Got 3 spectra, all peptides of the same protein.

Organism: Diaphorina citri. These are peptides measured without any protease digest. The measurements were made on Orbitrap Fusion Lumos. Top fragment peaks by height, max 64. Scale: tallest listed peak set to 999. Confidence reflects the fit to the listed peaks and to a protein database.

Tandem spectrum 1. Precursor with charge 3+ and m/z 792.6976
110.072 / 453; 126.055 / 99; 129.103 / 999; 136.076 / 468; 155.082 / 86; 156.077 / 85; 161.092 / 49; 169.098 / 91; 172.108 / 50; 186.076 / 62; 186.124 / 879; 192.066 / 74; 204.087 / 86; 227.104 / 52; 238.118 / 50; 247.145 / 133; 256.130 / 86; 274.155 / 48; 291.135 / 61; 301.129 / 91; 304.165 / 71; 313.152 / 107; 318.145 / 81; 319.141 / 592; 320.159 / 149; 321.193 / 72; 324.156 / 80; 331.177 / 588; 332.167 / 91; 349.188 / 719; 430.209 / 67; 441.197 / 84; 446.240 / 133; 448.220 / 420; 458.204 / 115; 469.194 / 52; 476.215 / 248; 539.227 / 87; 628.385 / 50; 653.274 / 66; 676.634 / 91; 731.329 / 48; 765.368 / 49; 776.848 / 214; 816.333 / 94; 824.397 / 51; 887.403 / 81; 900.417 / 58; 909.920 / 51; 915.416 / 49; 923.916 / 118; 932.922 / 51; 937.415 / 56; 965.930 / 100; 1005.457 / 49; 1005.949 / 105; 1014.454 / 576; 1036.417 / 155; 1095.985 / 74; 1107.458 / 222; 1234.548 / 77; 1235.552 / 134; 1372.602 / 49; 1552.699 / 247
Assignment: GKYPGTGYPGYKAGYYNGYHY
Est. probability: 99%
Matched peaks: 110.072 = imm. H; 136.076 = imm. Y; 155.082 = PG internal; 169.098 = b2-NH3; 186.124 = b2; 238.118 = PGT-H2O internal; 256.130 = PGT internal; 301.129 = y2-H2O; 313.152 = PGTG internal; 318.145 = YPG internal; 319.141 = y2; 321.193 = a3; 331.177 = b3-H2O; 349.188 = b3; 446.240 = b4; 476.215 = PGTGY internal; 539.227 = y4; 653.274 = y5; 676.634 = y18³⁺; 776.848 = y13²⁺; 816.333 = y6; 824.397 = b8; 937.415 = y16²⁺; 965.930 = y17²⁺; 1005.949 = y18-NH3²⁺; 1014.454 = y18²⁺; 1036.417 = y8; 1095.985 = y19²⁺; 1107.458 = y9; 1235.552 = y10; 1552.699 = y13

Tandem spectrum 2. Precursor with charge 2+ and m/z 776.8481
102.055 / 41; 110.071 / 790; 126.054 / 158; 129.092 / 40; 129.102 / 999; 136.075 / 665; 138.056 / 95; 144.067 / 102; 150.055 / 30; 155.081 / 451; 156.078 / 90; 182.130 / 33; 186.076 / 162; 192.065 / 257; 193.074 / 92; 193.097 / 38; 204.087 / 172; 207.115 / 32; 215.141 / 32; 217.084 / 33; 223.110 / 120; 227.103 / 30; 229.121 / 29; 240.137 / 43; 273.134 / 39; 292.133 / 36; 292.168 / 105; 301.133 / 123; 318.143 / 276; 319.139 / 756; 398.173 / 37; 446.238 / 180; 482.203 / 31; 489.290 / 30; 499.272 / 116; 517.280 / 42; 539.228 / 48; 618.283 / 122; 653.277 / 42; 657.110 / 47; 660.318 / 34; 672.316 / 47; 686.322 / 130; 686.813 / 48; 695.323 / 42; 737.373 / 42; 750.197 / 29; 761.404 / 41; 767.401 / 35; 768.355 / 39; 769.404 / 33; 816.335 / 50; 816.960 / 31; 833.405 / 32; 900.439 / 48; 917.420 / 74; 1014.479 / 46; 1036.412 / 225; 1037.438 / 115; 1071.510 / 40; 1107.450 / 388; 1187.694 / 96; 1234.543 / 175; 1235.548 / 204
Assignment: PGYKAGYYNGYHY
Est. probability: 99%
Matched peaks: 110.071 = imm. H; 136.075 = imm. Y; 155.081 = b2; 292.133 = AGY internal; 292.168 = YK internal; 301.133 = y2-H2O; 318.143 = b3; 319.139 = y2; 446.238 = b4; 482.203 = y3; 499.272 = b5-H2O; 517.280 = b5; 539.228 = y4; 618.283 = y10²⁺; 653.277 = y5; 686.322 = b12²⁺; 737.373 = b7; 816.335 = y6; 900.439 = b8; 1014.479 = b9; 1036.412 = y8; 1071.510 = b10; 1107.450 = y9; 1234.543 = b11; 1235.548 = y10

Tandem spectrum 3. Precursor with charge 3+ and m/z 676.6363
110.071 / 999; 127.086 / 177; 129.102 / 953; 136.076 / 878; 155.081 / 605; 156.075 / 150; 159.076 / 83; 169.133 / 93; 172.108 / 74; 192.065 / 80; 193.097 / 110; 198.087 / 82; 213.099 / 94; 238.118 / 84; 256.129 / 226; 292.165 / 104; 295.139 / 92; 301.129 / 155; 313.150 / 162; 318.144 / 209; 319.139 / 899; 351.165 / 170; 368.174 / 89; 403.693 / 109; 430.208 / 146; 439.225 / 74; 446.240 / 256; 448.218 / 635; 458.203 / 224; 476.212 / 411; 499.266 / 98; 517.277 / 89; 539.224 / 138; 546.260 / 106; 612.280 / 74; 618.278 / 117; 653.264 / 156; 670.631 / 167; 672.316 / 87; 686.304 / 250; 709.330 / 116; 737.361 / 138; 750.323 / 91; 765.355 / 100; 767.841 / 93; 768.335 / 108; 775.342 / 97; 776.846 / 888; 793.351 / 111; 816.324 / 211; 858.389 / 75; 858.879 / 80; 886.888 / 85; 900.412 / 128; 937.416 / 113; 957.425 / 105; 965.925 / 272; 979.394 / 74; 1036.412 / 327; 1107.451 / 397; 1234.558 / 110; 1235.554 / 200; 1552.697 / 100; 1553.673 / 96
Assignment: PGTGYPGYKAGYYNGYHY
Est. probability: 99%
Matched peaks: 110.071 = imm. H; 127.086 = a2; 136.076 = imm. Y; 155.081 = b2; 159.076 = GT internal; 238.118 = b3-H2O; 256.129 = b3; 292.165 = YK internal; 295.139 = b4-H2O; 301.129 = y2-H2O; 313.150 = b4; 318.144 = GYP internal; 319.139 = y2; 446.240 = PGYK internal; 448.218 = a5; 458.203 = b5-H2O; 476.212 = b5; 517.277 = PGYKA internal; 539.224 = y4; 612.280 = b7-H2O; 618.278 = y10²⁺; 653.264 = y5; 670.631 = precursor-H2O³⁺; 765.355 = a8; 768.335 = y13-NH3²⁺; 775.342 = b8-H2O; 776.846 = y13²⁺; 793.351 = b8; 816.324 = y6; 886.888 = y15²⁺; 937.416 = y16²⁺; 965.925 = y17²⁺; 979.394 = y7; 1036.412 = y8; 1107.451 = y9; 1235.554 = y10; 1552.697 = y13

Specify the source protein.
Prisilkin-39-like (LOC103518540, A0A1S3DIT0).

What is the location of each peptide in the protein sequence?
GKYPGTGYPGYKAGYYNGYHY (147-167), PGTGYPGYKAGYYNGYHY (150-167), PGYKAGYYNGYHY (155-167).

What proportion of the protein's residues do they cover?
Out of 167 residues, 21; that is 13%.